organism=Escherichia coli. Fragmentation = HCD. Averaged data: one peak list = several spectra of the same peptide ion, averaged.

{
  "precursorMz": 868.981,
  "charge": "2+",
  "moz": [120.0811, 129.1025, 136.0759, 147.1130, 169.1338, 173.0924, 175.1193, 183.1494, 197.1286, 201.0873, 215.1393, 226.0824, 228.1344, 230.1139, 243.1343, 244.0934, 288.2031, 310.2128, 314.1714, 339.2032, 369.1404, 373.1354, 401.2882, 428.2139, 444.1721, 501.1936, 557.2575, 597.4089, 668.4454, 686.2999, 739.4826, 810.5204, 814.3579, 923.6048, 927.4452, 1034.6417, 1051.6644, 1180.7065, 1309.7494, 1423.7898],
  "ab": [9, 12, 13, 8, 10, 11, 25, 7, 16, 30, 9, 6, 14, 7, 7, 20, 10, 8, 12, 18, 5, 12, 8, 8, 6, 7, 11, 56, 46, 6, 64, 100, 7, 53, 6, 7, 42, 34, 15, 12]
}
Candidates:
* AEINEEQLAAAPVIIR [99%]
PTMs: none
Bonds covered: 13 of 15
Explained peaks:
169.13 → int. PV-CO
173.09 → a2
175.12 → y1
197.13 → int. PV
201.09 → b2
215.14 → int. EI-CO
226.08 → int. NE-H2O
228.13 → int. IN
243.13 → int. EI
244.09 → int. NE
288.20 → y2
310.21 → int. PVI
314.17 → b3
339.20 → int. AAPV
373.14 → int. NEE
401.29 → y3
428.21 → b4
501.19 → int. NEEQ
557.26 → b5
597.41 → y5
668.45 → y6
686.30 → b6
739.48 → y7
810.52 → y8
814.36 → b7
923.60 → y9
927.45 → b8
1034.64 → y10-NH3
1051.66 → y10
1180.71 → y11
1309.75 → y12
1423.79 → y13